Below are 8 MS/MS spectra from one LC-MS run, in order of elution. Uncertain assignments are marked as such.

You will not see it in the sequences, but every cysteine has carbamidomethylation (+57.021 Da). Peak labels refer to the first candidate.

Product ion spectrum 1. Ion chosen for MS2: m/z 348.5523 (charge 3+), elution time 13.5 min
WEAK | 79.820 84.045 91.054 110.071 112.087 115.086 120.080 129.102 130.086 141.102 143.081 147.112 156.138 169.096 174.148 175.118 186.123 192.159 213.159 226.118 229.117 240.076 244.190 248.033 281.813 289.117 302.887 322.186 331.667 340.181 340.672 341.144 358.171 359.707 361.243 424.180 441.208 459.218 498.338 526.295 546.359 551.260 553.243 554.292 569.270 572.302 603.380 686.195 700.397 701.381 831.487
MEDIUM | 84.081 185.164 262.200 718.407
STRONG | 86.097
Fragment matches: 84.081 immonium K-NH3 | 86.097 immonium L/I | 129.102 y1-H2O | 130.086 y1-NH3 | 147.112 y1 | 185.164 a2 | 213.159 b2 | 229.117 int ID | 359.707 y6(2+) | 498.338 y4-H2O | 603.380 y5 | 700.397 y6-H2O | 701.381 y6-NH3 | 718.407 y6 | 831.487 y7
Matches: {"VLIDSVLR(cit)K": "40%", "other": "60%"}
Precursor neutral mass: 1042.635 Da

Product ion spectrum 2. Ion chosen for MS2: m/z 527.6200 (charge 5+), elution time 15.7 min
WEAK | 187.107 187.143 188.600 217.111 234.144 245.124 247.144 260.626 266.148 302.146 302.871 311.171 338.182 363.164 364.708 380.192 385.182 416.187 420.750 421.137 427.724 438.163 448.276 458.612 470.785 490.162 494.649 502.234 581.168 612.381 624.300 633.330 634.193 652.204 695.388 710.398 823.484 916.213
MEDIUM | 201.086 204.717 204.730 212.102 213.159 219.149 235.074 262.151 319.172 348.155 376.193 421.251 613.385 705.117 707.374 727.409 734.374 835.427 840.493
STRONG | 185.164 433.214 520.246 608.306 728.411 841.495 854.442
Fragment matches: -
Matches: no reliable match
Precursor neutral mass: 2633.064 Da

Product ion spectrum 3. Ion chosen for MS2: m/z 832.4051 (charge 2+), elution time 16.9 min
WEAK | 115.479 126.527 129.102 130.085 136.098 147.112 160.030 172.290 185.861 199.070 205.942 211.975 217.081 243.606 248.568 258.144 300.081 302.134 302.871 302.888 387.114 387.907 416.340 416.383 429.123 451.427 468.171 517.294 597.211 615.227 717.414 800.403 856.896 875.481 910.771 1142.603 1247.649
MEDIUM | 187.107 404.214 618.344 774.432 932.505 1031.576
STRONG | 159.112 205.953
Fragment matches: 129.102 y1-H2O | 130.085 y1-NH3 | 147.112 y1 | 159.112 a2 | 187.107 b2 | 199.070 int SE-H2O | 217.081 int SE | 258.144 y2-H2O | 302.134 b3 | 404.214 y4 | 517.294 y5 | 615.227 b6-H2O | 618.344 y6 | 717.414 y7 | 774.432 y8 | 875.481 y9 | 932.505 y10 | 1031.576 y11 | 1142.603 y12-H2O | 1247.649 y13
Matches: {"SVDDSEVGTGVTIGAQ(deam)K": "95%"}
Mods: deamidation on Q16
Formula: C68H114N18O30
Calculated monoisotopic mass: 1662.7948 Da
Intensity explained: 54%
Precursor neutral mass: 1662.796 Da

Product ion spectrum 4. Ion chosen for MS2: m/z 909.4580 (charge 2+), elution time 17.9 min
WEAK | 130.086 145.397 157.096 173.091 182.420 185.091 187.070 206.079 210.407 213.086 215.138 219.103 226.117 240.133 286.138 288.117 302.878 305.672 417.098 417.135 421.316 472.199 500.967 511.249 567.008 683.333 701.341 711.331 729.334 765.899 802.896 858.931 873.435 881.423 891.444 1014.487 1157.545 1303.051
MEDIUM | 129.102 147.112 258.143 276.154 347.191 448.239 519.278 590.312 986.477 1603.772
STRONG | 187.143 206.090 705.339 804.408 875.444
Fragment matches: 129.102 y1-H2O | 130.086 y1-NH3 | 147.112 y1 | 173.091 int AT | 185.091 int TE(-h2o)-CO | 187.070 int GE | 187.143 a2 | 213.086 int TE(-h2o) | 215.138 b2 | 258.143 y2-H2O | 276.154 y2 | 286.138 int AVD | 288.117 int GET | 347.191 y3 | 448.239 y4 | 519.278 y5 | 590.312 y6 | 705.339 y7 | 729.334 y15-H2O(2+) | 804.408 y8 | 858.931 y17(2+) | 875.444 y9 | 986.477 y10 | 1603.772 y16
Matches: {"TLKGETTTE(-h2o)AVDAATAEK": "55%", "TLKGETTT(-h2o)EAVDAATAEK": "10%", "TLKGET(-h2o)TTEAVDAATAEK": "10%", "TLKGETT(-h2o)TEAVDAATAEK": "10%", "other": "15%"}
Precursor neutral mass: 1816.901 Da

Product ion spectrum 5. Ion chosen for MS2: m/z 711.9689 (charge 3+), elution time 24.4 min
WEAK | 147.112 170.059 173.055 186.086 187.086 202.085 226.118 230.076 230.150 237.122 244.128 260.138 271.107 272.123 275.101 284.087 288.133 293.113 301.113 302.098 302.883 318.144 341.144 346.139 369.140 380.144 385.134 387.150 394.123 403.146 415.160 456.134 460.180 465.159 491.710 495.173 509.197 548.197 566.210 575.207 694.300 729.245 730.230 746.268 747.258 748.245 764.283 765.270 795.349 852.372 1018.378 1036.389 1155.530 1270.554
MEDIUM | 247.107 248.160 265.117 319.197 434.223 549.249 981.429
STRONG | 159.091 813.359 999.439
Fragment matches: 147.112 y1 | 159.091 immonium W | 173.055 int N(deam)G | 186.086 int AN | 230.076 int ND | 230.150 y2-H2O | 237.122 int TY-CO | 247.107 int TY-H2O | 248.160 y2 | 260.138 int WT-CO | 265.117 int TY | 272.123 int N(deam)GV | 275.101 b2-NH3 | 288.133 int WT | 301.113 int AND | 302.098 int DDA | 319.197 y3 | 346.139 b3-NH3 | 380.144 int TYD | 387.150 int DN(deam)GV | 394.123 int YDD | 403.146 int DDAT | 434.223 y4 | 460.180 b4-NH3 | 465.159 int YDDA | 491.710 y8-NH3(2+) | 495.173 int TYDD | 549.249 y5 | 575.207 b5-NH3 | 694.300 y6-H2O | 746.268 b7-H2O | 747.258 b7-NH3 | 764.283 b7 | 795.349 y7-H2O | 813.359 y7 | 981.429 y8-H2O | 999.439 y8 | 1018.378 b10-NH3 | 1155.530 y10 | 1270.554 y11
Matches: {"QYANDN(deam)GVDGVWTYDDATK as its M+1 isotope": "45%", "Q(deam)YANDN(deam)GVDGVWTYDDATK": "30%", "Q(deam)YANDNGVDGVWTYDDATK as its M+1 isotope": "10%", "other": "15%"}
Precursor neutral mass: 2132.885 Da (M+1 peak)

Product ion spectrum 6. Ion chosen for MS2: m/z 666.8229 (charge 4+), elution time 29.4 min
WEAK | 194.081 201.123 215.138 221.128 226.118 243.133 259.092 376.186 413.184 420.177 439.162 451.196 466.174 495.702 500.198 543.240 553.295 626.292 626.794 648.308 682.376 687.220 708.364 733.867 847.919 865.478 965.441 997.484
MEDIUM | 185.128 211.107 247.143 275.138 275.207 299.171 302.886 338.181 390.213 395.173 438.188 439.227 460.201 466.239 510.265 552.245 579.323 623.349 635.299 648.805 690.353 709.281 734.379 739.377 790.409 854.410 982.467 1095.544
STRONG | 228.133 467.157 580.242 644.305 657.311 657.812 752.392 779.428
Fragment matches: 211.107 b2-NH3 | 228.133 b2 | 275.207 y2 | 299.171 b3 | 553.295 y4 | 733.867 y11(2+) | 739.377 y5 | 790.409 y12(2+) | 847.919 y13(2+) | 854.410 y6 | 965.441 y7-NH3 | 982.467 y7 | 1095.544 y8
Matches: {"VQALEEAN(deam)NDLENKIQDWYDKK": "45%", "VQALEEANN(deam)DLENKIQDWYDKK": "30%", "VQALEEANNDLENKIQDWYDKK as its M+1 isotope": "15%"}
Precursor neutral mass: 2663.262 Da

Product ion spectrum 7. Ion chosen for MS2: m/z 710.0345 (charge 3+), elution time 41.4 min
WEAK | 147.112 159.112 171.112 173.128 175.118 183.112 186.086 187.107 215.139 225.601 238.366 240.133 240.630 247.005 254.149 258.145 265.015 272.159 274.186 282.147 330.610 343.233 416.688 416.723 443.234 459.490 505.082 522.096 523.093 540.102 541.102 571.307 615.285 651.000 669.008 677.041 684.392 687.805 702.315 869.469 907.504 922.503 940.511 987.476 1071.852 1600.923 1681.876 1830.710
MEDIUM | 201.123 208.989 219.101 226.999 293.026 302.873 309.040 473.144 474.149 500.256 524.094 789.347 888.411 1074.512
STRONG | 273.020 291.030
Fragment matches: 173.128 a2 | 175.118 y1 | 183.112 b2-H2O | 201.123 b2 | 240.133 int SAV-H2O | 254.149 b3-H2O | 258.145 int SAV | 272.159 b3 | 443.234 y4 | 500.256 y5 | 571.307 b6 | 615.285 y6 | 684.392 b7 | 702.315 y7 | 789.347 y8 | 869.469 b9 | 888.411 y9 | 922.503 b10-H2O | 940.511 b10 | 987.476 y10 | 1074.512 y11
Matches: {"LSAVEAIANAISVVSSN(deam)GPGNR as its M+1 isotope": "85%", "other": "15%"}
Mods: deamidation on N17
Formula: C89H151N27O33
Calculated monoisotopic mass: 2126.0968 Da
Intensity explained: 31%
Precursor neutral mass: 2127.082 Da (M+1 peak)

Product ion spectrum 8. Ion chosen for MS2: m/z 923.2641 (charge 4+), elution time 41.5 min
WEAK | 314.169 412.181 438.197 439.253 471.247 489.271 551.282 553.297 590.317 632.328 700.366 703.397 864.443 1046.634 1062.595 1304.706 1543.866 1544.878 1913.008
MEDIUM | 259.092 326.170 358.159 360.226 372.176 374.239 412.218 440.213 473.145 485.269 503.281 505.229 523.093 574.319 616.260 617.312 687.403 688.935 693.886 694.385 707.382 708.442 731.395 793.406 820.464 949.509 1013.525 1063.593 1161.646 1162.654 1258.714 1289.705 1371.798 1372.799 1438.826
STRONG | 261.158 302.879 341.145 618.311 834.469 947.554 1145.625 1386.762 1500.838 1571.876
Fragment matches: 261.158 b2 | 314.169 int LEA | 326.170 int PVE | 341.145 int PQD | 358.159 int VEE | 360.226 b3 | 372.176 int EEI | 374.239 y3 | 438.197 int PPQD | 439.253 int EIPV | 440.213 int PGADV | 471.247 int VEEI | 485.269 y4-H2O | 489.271 b4 | 503.281 y4 | 505.229 int FVEE | 551.282 int PPQDI | 553.297 int PGADVI | 574.319 y5 | 590.317 a5 | 618.311 b5 | 687.403 y6 | 693.886 y13(2+) | 694.385 y13(2+)+i | 703.397 a6 | 708.442 int PVEIIR | 731.395 b6 | 834.469 y7 | 947.554 y8 | 1161.646 y10 | 1162.654 y10+i | 1289.705 y12 | 1386.762 y13 | 1438.826 b12
Matches: {"LFVEEIPVEIIRPPQDILEAPGADVIFLAELNK as its M+2 isotope": "98%"}
Mods: none
Formula: C172H275N39O50
Calculated monoisotopic mass: 3687.0175 Da
Intensity explained: 62%
Precursor neutral mass: 3689.027 Da (M+2 peak)

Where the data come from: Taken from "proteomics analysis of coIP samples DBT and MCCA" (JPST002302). The sample was obtained from Mus musculus. The sample: treatment: anti-DBT antibody pull-down. Proteins were proteolysed with trypsin. Fragment spectra were generated by HCD and measured on Q Exactive.